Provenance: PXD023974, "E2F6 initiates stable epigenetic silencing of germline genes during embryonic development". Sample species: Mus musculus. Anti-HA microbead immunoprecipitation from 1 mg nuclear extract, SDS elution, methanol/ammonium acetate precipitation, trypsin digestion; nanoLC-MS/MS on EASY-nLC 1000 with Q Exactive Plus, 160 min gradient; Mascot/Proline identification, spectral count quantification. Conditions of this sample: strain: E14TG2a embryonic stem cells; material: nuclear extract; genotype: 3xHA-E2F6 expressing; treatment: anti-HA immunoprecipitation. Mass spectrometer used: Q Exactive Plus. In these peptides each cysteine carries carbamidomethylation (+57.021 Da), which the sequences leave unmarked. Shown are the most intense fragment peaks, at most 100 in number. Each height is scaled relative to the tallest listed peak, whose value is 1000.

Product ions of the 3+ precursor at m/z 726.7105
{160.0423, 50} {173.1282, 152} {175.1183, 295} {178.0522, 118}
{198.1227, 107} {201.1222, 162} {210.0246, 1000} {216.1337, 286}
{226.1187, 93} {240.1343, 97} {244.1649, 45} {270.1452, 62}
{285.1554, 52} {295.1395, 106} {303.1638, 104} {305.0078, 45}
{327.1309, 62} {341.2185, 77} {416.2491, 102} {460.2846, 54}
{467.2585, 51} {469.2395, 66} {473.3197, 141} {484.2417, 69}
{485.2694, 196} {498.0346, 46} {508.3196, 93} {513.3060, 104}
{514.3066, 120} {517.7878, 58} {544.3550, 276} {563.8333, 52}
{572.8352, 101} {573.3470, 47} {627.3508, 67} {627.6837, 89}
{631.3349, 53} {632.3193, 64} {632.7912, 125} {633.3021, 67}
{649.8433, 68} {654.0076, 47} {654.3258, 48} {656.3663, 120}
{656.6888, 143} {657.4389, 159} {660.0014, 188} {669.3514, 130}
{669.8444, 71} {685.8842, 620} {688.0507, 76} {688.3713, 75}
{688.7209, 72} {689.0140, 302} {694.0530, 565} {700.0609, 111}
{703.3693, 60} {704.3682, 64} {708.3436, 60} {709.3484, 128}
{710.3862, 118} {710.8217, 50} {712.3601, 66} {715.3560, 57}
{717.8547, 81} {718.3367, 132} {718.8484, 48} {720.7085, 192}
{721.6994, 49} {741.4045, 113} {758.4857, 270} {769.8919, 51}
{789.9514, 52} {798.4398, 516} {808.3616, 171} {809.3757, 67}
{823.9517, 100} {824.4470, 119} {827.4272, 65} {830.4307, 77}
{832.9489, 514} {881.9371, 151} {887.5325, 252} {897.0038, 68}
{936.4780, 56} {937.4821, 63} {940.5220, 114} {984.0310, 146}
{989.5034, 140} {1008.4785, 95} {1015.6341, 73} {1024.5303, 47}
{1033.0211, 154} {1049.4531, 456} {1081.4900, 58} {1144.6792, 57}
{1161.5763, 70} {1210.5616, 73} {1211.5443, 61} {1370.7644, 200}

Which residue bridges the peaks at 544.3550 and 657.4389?
With a residue mass of 113.0841, leucine or isoleucine (L/I) matches the gap of 113.0839.

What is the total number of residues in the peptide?
19 residues in total.

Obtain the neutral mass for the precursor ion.
2177.110 Da, which is the difference m/z − 1.00728 multiplied by 3.

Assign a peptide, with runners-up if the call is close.
ISSKS[+79.9663]PQPEEKETLAGLKR
Conf.: 0.99

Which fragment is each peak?
175.1183 = y1, 473.3197 = y4, 544.3550 = y5, 657.4389 = y6, 758.4857 = y7, 887.5325 = y8, 1015.6341 = y9, 508.3196 = y9^2, 1144.6792 = y10, 572.8352 = y10^2, 1370.7644 = y12, 685.8842 = y12^2, 798.4398 = y14^2, 989.5034 = y17^2, 660.0014 = y17^3, 1033.0211 = y18^2, 689.0140 = y18^3, 201.1222 = b2, 416.2491 = b4, 808.3616 = b7, 710.8217 = b12^2, 563.8333 = y10-18^2, 741.4045 = y13-17^2, 897.0038 = y16-98^2, 937.4821 = y16-17^2, 940.5220 = y17-98^2, 984.0310 = y18-98^2, 270.1452 = b3-18, 485.2694 = b5-98, 710.3862 = b7-98, 936.4780 = b9-98, 712.3601 = b13-98^2, 809.3757 = b14-17^2, 173.1282 = a2, 694.0530 = precursor-98^3, 720.7085 = precursor-18^3, 198.1227 = int. PQ-28, 216.1337 = int. SK, 226.1187 = int. PQ, 285.1554 = int. SSK-18, 303.1638 = int. SSK, 484.2417 = int. PEEK, 709.3484 = int. PQPEEK, 573.3470 = y10^2 iso1